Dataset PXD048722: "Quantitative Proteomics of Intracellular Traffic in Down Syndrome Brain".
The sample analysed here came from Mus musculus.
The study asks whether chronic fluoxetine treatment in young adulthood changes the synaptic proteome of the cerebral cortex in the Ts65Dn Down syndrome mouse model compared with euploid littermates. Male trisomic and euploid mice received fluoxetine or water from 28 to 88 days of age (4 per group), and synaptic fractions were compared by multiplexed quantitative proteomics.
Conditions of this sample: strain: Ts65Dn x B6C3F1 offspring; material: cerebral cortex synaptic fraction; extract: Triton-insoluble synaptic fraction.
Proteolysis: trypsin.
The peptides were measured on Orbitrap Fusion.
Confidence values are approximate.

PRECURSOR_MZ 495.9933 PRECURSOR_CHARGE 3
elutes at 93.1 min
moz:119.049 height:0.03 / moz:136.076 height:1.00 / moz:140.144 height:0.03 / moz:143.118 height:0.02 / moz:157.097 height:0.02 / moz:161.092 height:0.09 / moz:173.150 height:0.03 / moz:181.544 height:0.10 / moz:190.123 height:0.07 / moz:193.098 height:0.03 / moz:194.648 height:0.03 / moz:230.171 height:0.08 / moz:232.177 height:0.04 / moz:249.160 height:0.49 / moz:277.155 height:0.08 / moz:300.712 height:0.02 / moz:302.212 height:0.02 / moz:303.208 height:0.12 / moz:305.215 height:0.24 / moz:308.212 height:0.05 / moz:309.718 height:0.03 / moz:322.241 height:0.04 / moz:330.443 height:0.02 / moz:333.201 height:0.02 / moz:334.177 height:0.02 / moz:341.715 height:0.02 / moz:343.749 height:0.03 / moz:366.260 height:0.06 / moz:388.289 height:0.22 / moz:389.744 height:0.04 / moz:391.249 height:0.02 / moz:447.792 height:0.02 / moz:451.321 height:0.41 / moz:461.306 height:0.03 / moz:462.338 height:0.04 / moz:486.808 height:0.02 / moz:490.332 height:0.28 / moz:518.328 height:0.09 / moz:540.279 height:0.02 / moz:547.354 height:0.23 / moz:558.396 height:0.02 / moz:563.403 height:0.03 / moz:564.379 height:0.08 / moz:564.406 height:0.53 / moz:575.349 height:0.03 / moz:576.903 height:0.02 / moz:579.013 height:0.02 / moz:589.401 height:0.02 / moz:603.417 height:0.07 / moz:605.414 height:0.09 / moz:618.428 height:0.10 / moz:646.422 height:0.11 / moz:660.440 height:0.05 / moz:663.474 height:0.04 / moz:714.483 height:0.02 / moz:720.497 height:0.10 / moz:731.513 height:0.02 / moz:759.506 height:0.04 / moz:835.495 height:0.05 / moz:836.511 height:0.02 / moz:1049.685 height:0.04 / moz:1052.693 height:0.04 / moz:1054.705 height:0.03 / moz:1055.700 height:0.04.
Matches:
1. YLGK(tmtpro)GVLK(tmtpro): confident
Mods: a TMTpro tag on K4 and a TMTpro tag on K8
Elemental formula: C58[13C]14H122N12[15N]4O16
Error: +0.3 ppm
Order taken from the database: Y1-L2
Matched peaks: 136.076 imm Y, 157.097 int GV, 249.160 a2, 277.155 b2, 305.215 tag ion, 334.177 b3, 451.321 y1, 462.338 int GK(tmtpro)-CO, 490.332 int GK(tmtpro), 518.328 b7 2+, 547.354 int GK(tmtpro)G, 564.406 y2, 576.903 y5 2+, 589.401 int K(tmtpro)GV, 603.417 int LGK(tmtpro), 605.414 y6 2+, 646.422 int GK(tmtpro)GV, 660.440 int LGK(tmtpro)G, 663.474 y3, 720.497 y4